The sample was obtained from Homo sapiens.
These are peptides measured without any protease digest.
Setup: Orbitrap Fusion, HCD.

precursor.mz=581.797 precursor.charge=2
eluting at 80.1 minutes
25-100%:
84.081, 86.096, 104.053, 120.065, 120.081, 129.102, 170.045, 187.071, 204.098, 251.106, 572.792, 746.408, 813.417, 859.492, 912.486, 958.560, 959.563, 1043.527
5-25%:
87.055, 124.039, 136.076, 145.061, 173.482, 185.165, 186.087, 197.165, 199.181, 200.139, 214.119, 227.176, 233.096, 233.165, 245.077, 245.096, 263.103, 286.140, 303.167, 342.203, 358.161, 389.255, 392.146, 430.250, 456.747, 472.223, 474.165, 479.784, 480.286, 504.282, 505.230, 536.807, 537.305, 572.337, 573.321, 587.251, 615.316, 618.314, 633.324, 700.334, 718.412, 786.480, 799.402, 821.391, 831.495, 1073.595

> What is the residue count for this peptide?
The peptide is 11 residues long.

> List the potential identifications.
{"LLDPM(ox)GGIVMT": 0.99}

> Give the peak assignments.
120.065 -> y1+, 251.106 -> y2+, 821.391 -> y8+, 227.176 -> b2+, 342.203 -> b3+, 700.334 -> b7+, 813.417 -> b8+, 912.486 -> b9+, 1043.527 -> b10+, 233.096 -> y2-H2O+, 199.181 -> a2+, 572.792 -> p-H2O++, 472.223 -> internal PM(ox)GGI, 86.096 -> immonium L/I, 104.053 -> immonium M

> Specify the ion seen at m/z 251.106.
Peak at m/z 251.106, assigned y2+: the last 2 residues (MT), charge 1+.

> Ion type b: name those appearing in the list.
b2, b3, b7, b8, b9 and b10.

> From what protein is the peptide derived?
T-complex protein 1 subunit gamma (CCT3, P49368), residues 50 to 60.

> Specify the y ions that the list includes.
y1, y2 and y8.